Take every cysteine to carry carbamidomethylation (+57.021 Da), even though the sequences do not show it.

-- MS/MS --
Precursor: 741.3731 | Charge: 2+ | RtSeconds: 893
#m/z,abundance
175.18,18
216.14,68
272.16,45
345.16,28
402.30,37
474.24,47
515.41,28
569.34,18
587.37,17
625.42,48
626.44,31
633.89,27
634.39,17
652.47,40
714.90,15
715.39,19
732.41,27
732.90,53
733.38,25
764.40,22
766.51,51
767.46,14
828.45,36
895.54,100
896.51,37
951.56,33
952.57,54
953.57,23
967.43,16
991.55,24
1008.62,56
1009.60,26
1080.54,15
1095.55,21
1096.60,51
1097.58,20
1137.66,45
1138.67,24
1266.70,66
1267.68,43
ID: SQEEIENHINLR (0.99)
Modified residues: none
Explained intensity: 64%
Bond coverage: 9 of 11
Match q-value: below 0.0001
From protein: H(+)-transporting two-sector ATPase (Nmar_1700, A9A2R9)
Residues: 110-121
Measured neutral mass: 1480.732 Da
Order not fixed by the main ion series: S1-Q2, N10-L11
Fragment assignments: 895.54 [y7], 216.14 [b2], 1266.70 [y10], 1008.62 [y8], 766.51 [y6], 474.24 [b4], 1137.66 [y9], 1267.68 [y10+i], 652.47 [y5], 402.30 [y3], 896.51 [y7+i], 515.41 [y4], 345.16 [b3], 633.89 [y10(2+)], 732.41 [p-H2O(2+)], 1009.60 [y8+i], 991.55 [y8-NH3], 1138.67 [y9+i], 175.18 [y1], 569.34 [b5-H2O], 587.37 [b5], 634.39 [y5-H2O], 967.43 [b8], 1080.54 [b9], 767.46 [y6+i]

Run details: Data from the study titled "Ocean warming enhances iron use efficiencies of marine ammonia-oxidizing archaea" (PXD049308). Material from Nitrosopumilus maritimus SCM1 was analysed. The study asks how growth temperature and iron availability interact to shape iron requirements and iron use efficiency in the marine ammonia-oxidizing archaeon Nitrosopumilus maritimus SCM1. Cultures were grown at 23, 27 and 32 °C under low-iron (250 nM) and high-iron (1.25 µM) conditions, and whole-cell proteomes were compared. Conditions of this sample: strain: SCM1; material: whole cells; medium: trace metal clean medium with 1 mM ammonia. The digest was prepared with trypsin. Instrument: Orbitrap Fusion. Low-resolution MS/MS; allow 0.5 m/z on fragment masses.